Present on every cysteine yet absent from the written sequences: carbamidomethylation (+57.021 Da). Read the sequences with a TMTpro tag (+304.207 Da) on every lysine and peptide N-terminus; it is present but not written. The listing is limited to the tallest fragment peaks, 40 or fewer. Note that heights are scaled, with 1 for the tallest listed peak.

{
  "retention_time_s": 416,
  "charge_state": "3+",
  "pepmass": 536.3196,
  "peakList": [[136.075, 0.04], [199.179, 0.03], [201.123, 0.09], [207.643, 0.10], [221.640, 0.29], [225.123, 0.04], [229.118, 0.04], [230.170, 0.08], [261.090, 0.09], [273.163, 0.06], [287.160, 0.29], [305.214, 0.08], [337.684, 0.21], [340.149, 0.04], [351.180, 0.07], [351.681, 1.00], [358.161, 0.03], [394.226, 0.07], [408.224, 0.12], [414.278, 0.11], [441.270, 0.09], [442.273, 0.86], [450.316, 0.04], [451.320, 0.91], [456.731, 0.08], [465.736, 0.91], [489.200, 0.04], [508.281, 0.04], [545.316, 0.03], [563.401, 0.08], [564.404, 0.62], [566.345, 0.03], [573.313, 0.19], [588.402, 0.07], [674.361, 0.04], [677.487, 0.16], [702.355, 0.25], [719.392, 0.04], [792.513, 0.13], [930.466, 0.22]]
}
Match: HMEIDIIK - 99%
Calculated monoisotopic mass: 1605.9409 Da; Error: -2.5 ppm; Matched intensity: 86%; Bond coverage: 7 of 7; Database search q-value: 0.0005; Organism: Homo sapiens; Residues the ladder does not order: none
Fragment matches: 201.12 int. ID-CO, 221.64 b_1++, 229.12 int. ID, 261.09 int. ME, 287.16 b_2++, 305.21 intact tag, 340.15 int. EID-H2O, 351.68 b_3++, 358.16 int. EID, 408.22 b_4++, 414.28 a_1+, 442.27 b_1+, 451.32 y_1+, 456.73 b_5-H2O++, 465.74 b_5++, 489.20 int. MEID, 545.32 a_2+, 564.40 y_2+, 573.31 b_2+, 674.36 a_3+, 677.49 y_3+, 702.36 b_3+, 792.51 y_4+, 930.47 b_5+

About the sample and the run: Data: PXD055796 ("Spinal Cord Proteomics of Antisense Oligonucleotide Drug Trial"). Source organism: Homo sapiens. Conditions of this sample: run type: fraction series; material: spinal cord tissue; extract: high-pH reversed-phase peptide fraction; fraction: 87. Digestion of the proteins employed trypsin. Recorded with HCD fragmentation (instrument: Orbitrap Astral).